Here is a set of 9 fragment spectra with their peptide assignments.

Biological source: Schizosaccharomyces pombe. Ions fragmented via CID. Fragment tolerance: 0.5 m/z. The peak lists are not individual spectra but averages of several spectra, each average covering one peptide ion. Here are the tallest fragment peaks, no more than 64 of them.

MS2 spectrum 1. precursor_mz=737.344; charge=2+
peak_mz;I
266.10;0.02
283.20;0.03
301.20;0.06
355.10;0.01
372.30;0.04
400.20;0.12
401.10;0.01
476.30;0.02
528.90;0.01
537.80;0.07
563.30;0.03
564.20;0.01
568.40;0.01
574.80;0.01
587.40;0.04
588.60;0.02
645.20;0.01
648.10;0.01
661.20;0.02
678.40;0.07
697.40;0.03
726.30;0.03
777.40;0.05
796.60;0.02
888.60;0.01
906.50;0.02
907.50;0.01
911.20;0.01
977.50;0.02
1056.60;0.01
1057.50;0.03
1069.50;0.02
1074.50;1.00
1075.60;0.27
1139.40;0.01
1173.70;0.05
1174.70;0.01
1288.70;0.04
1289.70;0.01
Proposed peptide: NADVPAEVDNNSTK - very strong
Modifications: none | Backbone bonds with an ion: 8 of 13 | Species: Schizosaccharomyces pombe
Matched peaks:
m/z 283.20: b3-H2O
m/z 301.20: b3
m/z 372.30: a4
m/z 400.20: b4
m/z 401.10: b4 isotope
m/z 537.80: y10^2
m/z 563.30: y5
m/z 564.20: y5 isotope
m/z 568.40: b6
m/z 587.40: y11^2
m/z 678.40: y6
m/z 697.40: b7
m/z 777.40: y7
m/z 796.60: b8
m/z 906.50: y8
m/z 907.50: y8 isotope
m/z 977.50: y9
m/z 1056.60: y10-H2O
m/z 1057.50: y10-NH3
m/z 1074.50: y10
m/z 1075.60: y10 isotope
m/z 1173.70: y11
m/z 1174.70: y11 isotope
m/z 1288.70: y12
m/z 1289.70: y12 isotope

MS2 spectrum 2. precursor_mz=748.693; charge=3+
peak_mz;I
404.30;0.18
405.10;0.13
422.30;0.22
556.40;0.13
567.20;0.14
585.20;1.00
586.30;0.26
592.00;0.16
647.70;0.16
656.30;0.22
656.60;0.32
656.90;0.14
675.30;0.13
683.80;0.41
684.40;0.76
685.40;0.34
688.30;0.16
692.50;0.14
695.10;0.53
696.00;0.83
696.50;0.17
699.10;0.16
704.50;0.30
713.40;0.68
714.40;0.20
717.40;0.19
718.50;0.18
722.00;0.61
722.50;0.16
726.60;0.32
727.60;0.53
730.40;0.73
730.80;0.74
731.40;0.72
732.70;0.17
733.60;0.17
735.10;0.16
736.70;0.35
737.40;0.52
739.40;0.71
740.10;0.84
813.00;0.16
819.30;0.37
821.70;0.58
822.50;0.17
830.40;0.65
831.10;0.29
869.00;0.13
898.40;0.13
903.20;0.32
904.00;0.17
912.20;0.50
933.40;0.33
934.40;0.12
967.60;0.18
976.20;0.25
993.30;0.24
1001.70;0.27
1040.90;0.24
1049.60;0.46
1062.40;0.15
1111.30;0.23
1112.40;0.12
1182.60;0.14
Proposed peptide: LETSPHVYAIAENAYYQM[Oxidation]K - very strong
Modifications: oxidation on M18 | Backbone bonds with an ion: 9 of 18 | Species: Schizosaccharomyces pombe
Matched peaks:
m/z 422.30: y3
m/z 556.40: b10^2
m/z 567.20: y9^2 or y4-H2O
m/z 585.20: y4
m/z 586.30: y4 isotope
m/z 592.00: b11^2
m/z 656.60: b12^2
m/z 713.40: b13^2
m/z 819.30: y6
m/z 830.40: b15^2
m/z 912.20: b16^2
m/z 933.40: y7
m/z 934.40: y7 isotope
m/z 976.20: b17^2
m/z 1001.70: y17^2
m/z 1049.60: b18^2
m/z 1062.40: y8
m/z 1182.60: b11

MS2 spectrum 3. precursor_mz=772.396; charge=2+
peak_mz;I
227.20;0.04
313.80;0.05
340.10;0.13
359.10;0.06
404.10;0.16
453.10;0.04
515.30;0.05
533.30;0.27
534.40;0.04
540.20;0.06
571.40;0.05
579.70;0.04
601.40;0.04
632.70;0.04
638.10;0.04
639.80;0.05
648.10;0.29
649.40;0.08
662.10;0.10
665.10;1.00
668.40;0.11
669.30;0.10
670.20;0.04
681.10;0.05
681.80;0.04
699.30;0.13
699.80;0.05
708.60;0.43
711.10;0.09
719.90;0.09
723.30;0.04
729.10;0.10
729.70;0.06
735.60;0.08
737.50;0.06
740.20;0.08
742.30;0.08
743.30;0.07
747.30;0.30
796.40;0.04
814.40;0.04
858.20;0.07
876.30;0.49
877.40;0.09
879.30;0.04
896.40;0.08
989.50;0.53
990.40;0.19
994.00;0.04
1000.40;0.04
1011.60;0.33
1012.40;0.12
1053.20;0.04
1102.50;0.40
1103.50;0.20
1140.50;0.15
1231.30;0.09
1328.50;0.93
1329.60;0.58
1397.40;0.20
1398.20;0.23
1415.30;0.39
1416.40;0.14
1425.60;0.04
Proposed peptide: KSPELLEVDEAGEK - very strong
Modifications: none | Backbone bonds with an ion: 10 of 13 | Species: Schizosaccharomyces pombe
Matched peaks:
m/z 404.10: y4
m/z 515.30: y5-H2O
m/z 533.30: y5
m/z 534.40: y5 isotope
m/z 648.10: y6
m/z 665.10: y12^2
m/z 668.40: b6
m/z 699.30: b13^2 or y13-H2O^2
m/z 708.60: y13^2
m/z 747.30: y7
m/z 858.20: y8-H2O
m/z 876.30: y8
m/z 877.40: y8 isotope
m/z 879.30: b8-NH3
m/z 896.40: b8
m/z 989.50: y9
m/z 990.40: y9 isotope
m/z 1011.60: b9
m/z 1012.40: b9 isotope
m/z 1102.50: y10
m/z 1103.50: y10 isotope
m/z 1140.50: b10
m/z 1231.30: y11
m/z 1328.50: y12
m/z 1329.60: y12 isotope
m/z 1415.30: y13
m/z 1416.40: y13 isotope

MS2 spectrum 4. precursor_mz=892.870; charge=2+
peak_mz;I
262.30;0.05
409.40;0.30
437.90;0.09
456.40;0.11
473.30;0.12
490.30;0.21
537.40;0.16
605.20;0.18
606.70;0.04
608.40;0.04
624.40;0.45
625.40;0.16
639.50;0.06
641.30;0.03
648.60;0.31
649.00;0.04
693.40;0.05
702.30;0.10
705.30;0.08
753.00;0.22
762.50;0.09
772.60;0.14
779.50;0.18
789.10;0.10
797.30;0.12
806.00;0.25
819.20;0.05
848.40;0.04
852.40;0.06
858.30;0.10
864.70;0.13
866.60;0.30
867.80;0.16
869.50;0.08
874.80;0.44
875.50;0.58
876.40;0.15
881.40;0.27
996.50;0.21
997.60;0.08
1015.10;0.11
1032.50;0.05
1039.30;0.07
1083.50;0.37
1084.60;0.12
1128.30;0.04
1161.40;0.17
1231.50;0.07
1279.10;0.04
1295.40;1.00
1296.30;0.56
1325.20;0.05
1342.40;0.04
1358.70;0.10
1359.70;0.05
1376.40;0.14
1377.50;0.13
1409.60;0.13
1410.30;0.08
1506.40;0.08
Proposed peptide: SSSNNPDSDQESQFSR - very strong
Modifications: none | Backbone bonds with an ion: 11 of 15 | Species: Schizosaccharomyces pombe
Matched peaks:
m/z 409.40: y3
m/z 473.30: b5-NH3
m/z 490.30: b5
m/z 537.40: y4
m/z 624.40: y5
m/z 625.40: y5 isotope
m/z 639.50: y11-H2O^2
m/z 648.60: y11^2
m/z 702.30: b7
m/z 705.30: y12^2
m/z 762.50: y13^2
m/z 789.10: b8
m/z 806.00: y14^2
m/z 881.40: y7
m/z 996.50: y8
m/z 997.60: y8 isotope
m/z 1032.50: b10
m/z 1083.50: y9
m/z 1084.60: y9 isotope
m/z 1161.40: b11
m/z 1231.50: b12-NH3
m/z 1295.40: y11
m/z 1296.30: y11 isotope
m/z 1358.70: b13-H2O
m/z 1359.70: b13-H2O isotope
m/z 1376.40: b13
m/z 1377.50: b13 isotope
m/z 1409.60: y12

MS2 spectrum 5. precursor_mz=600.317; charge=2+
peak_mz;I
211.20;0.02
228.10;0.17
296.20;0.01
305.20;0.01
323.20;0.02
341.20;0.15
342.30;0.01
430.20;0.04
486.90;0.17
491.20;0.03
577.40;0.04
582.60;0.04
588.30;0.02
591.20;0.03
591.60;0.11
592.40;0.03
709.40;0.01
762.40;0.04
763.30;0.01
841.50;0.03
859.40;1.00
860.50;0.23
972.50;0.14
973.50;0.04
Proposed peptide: INLPGVDGETGK - strong
Modifications: none | Backbone bonds with an ion: 5 of 11 | Species: Schizosaccharomyces pombe
Matched peaks:
m/z 211.20: b2-NH3
m/z 228.10: b2
m/z 305.20: y3
m/z 323.20: b3-H2O
m/z 341.20: b3
m/z 430.20: y9^2
m/z 486.90: y10^2
m/z 491.20: y5
m/z 577.40: b6-NH3
m/z 588.30: y6-H2O
m/z 591.60: precursor-H2O^2
m/z 709.40: b7
m/z 762.40: y8
m/z 763.30: y8 isotope
m/z 841.50: y9-H2O
m/z 859.40: y9
m/z 860.50: y9 isotope
m/z 972.50: y10
m/z 973.50: y10 isotope

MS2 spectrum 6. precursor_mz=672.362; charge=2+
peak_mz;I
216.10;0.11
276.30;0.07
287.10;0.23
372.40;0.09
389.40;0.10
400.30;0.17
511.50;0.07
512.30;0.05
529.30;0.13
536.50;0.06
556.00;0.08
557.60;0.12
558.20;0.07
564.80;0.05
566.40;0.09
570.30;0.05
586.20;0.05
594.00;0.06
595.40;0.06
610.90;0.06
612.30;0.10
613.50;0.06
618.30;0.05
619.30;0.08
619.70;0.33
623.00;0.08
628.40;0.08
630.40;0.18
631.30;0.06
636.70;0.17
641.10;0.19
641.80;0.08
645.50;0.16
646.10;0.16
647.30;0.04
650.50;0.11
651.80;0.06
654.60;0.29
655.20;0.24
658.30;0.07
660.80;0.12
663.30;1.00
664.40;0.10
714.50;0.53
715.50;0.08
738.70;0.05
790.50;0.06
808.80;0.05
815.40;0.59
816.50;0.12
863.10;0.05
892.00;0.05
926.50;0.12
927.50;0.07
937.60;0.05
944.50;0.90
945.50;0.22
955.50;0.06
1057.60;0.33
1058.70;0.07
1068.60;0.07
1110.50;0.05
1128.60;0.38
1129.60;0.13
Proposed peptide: SQAIETPEVITR - very strong
Modifications: none | Backbone bonds with an ion: 7 of 11 | Species: Schizosaccharomyces pombe
Matched peaks:
m/z 216.10: b2
m/z 276.30: y2
m/z 287.10: b3
m/z 389.40: y3
m/z 400.30: b4
m/z 529.30: b5
m/z 564.80: y10^2
m/z 612.30: b6-H2O
m/z 630.40: b6
m/z 631.30: b6 isotope
m/z 663.30: precursor-H2O^2
m/z 714.50: y6
m/z 715.50: y6 isotope
m/z 815.40: y7
m/z 816.50: y7 isotope
m/z 926.50: y8-H2O
m/z 937.60: b9-H2O
m/z 944.50: y8
m/z 945.50: y8 isotope
m/z 955.50: b9
m/z 1057.60: y9
m/z 1058.70: y9 isotope
m/z 1068.60: b10
m/z 1128.60: y10
m/z 1129.60: y10 isotope

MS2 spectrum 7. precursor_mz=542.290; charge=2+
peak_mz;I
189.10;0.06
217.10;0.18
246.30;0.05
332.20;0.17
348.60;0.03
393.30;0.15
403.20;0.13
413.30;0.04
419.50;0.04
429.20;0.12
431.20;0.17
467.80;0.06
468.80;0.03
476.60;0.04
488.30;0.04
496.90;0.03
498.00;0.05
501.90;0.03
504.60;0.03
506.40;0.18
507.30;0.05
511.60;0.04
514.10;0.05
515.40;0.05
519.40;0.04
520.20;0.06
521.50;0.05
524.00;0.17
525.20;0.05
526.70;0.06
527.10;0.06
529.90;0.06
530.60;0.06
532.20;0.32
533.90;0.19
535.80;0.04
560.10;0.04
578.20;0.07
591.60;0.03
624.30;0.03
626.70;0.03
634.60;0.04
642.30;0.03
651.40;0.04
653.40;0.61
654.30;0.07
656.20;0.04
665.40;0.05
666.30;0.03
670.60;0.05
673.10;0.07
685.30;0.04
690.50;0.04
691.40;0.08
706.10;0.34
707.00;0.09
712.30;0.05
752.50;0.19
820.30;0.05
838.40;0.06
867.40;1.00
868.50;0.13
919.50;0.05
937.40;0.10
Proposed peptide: SEDVFLFVK - very strong
Modifications: none | Backbone bonds with an ion: 7 of 8 | Species: Schizosaccharomyces pombe
Matched peaks:
m/z 189.10: a2
m/z 217.10: b2
m/z 246.30: y2
m/z 332.20: b3
m/z 393.30: y3
m/z 403.20: a4
m/z 431.20: b4
m/z 488.30: y4-H2O
m/z 506.40: y4
m/z 507.30: y4 isotope
m/z 578.20: b5
m/z 653.40: y5
m/z 654.30: y5 isotope
m/z 691.40: b6
m/z 752.50: y6
m/z 838.40: b7
m/z 867.40: y7
m/z 868.50: y7 isotope
m/z 919.50: b8-H2O
m/z 937.40: b8

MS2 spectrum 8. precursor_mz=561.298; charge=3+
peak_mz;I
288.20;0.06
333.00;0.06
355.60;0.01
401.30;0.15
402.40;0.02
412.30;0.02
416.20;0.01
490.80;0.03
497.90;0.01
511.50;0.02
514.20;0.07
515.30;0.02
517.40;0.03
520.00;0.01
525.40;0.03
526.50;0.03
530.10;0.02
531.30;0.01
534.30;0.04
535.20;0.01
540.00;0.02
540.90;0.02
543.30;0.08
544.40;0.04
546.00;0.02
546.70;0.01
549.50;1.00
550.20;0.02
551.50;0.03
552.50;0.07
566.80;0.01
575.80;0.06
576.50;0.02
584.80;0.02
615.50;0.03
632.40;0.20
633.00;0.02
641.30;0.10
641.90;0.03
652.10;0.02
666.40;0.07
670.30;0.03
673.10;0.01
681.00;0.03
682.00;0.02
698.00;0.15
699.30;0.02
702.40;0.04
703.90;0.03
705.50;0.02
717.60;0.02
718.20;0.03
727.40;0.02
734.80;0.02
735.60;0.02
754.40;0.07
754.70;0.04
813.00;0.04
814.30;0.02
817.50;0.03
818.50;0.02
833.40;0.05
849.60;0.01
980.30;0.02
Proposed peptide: NPEESIYFSTILLR - strong
Modifications: none | Backbone bonds with an ion: 7 of 13 | Species: Schizosaccharomyces pombe
Matched peaks:
m/z 288.20: y2
m/z 401.30: y3
m/z 402.40: y3 isotope
m/z 490.80: b8^2
m/z 534.30: b9^2
m/z 575.80: b10-H2O^2
m/z 615.50: y5
m/z 632.40: b11-H2O^2
m/z 641.30: b11^2
m/z 670.30: b6
m/z 698.00: b12^2
m/z 702.40: y6
m/z 754.40: b13^2
m/z 833.40: b7

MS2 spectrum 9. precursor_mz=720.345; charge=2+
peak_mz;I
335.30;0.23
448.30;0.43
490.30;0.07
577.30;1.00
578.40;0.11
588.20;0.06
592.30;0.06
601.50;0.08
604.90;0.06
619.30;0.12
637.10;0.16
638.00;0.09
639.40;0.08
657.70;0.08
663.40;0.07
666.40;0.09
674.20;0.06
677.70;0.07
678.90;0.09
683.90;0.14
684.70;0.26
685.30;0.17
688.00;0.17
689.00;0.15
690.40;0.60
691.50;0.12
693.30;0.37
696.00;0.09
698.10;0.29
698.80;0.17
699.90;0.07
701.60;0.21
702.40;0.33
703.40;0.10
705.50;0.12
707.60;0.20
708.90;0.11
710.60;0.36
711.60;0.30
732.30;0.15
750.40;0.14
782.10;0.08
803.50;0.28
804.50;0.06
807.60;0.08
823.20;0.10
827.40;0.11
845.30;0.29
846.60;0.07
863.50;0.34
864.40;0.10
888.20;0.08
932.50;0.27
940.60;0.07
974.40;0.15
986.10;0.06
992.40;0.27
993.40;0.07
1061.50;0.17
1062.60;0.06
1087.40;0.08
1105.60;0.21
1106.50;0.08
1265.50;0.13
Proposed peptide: SGSFEELLELC[Carbamidomethyl]R - very strong
Modifications: carbamidomethylation on C11 | Backbone bonds with an ion: 9 of 11 | Species: Schizosaccharomyces pombe
Matched peaks:
m/z 335.30: y2
m/z 448.30: y3
m/z 490.30: b5-H2O
m/z 577.30: y4
m/z 578.40: y4 isotope
m/z 604.90: y9^2
m/z 619.30: b6-H2O
m/z 690.40: y5
m/z 691.50: y5 isotope
m/z 732.30: b7-H2O
m/z 750.40: b7
m/z 803.50: y6
m/z 804.50: y6 isotope
m/z 863.50: b8
m/z 864.40: b8 isotope
m/z 932.50: y7
m/z 974.40: b9-H2O
m/z 992.40: b9
m/z 993.40: b9 isotope
m/z 1061.50: y8
m/z 1062.60: y8 isotope
m/z 1105.60: b10
m/z 1106.50: b10 isotope
m/z 1265.50: b11